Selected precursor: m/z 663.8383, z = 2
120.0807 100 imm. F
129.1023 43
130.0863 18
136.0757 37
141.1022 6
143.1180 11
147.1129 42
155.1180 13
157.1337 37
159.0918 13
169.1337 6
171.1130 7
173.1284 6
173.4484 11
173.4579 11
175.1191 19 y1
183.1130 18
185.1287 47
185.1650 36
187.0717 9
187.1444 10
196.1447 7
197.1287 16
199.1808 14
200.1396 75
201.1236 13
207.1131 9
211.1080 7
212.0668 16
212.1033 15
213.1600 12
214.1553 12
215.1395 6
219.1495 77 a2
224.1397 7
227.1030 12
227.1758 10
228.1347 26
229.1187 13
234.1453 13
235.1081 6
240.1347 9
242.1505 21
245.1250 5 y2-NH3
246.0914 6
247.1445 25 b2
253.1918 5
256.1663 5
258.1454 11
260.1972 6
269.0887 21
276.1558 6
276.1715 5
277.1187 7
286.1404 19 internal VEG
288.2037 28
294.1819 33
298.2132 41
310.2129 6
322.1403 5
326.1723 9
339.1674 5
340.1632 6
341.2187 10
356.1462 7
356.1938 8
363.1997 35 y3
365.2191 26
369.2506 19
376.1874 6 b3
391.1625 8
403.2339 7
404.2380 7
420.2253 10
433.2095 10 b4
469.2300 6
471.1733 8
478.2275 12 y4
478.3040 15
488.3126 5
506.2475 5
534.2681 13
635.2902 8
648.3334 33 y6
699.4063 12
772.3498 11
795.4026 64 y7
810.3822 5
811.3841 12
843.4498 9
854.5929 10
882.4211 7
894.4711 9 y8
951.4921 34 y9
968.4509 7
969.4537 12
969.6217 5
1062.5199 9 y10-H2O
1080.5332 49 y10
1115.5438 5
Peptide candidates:
#1 FVEGVFGIDTSR: very strong
Formula: C60H91N15O19; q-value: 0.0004; Protein match: Carbon starvation protein CstA (cstA, D5RAZ0); Location: 21-32; Taxon: Fusobacterium nucleatum; Observed mass: 1325.662 Da
Looks chimeric with: NLQSAFENWSK, 2+, precursor 662.32. Ions: y1 147.1129, b2 228.1347, y2 234.1453, b3 356.1938, y3 420.2253, y4 534.2681, y6 810.3822, y8 968.4509

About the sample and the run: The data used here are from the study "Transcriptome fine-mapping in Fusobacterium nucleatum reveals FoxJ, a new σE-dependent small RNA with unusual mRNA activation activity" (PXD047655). Taxonomy: Fusobacterium nucleatum subsp. nucleatum ATCC 23726. Sample conditions: strain: ATCC 23726; material: cells; genome: NZ_CP028109.1. The proteins were cleaved with trypsin. The fragmentation method was HCD, and the measurements were made on Orbitrap Fusion.